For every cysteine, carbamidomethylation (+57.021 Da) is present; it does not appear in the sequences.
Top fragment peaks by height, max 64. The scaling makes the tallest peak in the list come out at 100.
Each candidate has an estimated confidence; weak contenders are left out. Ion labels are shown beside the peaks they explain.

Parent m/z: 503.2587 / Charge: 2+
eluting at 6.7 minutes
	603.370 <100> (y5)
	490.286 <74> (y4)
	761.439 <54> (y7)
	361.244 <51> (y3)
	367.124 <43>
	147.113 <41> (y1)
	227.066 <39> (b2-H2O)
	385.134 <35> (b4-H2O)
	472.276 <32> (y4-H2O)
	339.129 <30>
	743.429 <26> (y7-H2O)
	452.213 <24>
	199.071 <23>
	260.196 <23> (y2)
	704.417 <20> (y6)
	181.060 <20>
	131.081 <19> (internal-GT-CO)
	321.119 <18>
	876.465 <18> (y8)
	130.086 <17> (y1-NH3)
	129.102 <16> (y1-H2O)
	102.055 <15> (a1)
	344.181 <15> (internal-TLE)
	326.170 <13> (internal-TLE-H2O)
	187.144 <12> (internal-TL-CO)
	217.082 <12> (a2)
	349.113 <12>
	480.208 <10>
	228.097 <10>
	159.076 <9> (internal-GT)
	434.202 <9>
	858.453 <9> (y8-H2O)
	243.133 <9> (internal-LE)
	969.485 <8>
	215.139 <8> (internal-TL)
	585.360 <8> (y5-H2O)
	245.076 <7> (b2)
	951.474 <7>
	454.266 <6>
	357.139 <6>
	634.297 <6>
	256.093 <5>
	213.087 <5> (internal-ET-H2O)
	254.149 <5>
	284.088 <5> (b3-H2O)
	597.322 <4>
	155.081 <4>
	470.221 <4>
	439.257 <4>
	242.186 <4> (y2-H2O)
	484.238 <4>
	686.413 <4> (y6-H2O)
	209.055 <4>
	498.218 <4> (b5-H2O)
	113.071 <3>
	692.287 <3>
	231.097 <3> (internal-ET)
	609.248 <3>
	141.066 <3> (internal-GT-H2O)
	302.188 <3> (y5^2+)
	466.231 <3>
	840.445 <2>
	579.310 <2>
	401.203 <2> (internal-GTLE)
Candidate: EDGTLETLK, 99%
Modifications: none; Formula: C42H72N10O18; Calculated monoisotopic mass: 1004.5026 Da; Precursor error: +0.2 ppm; Bonds covered: 8 of 8; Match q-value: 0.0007; Measured neutral mass: 1004.503 Da; Order taken from the database: none

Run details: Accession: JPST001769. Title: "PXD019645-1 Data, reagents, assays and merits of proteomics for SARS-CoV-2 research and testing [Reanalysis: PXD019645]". Digestion of the proteins employed trypsin. The instrument in this experiment was Orbitrap Fusion Lumos.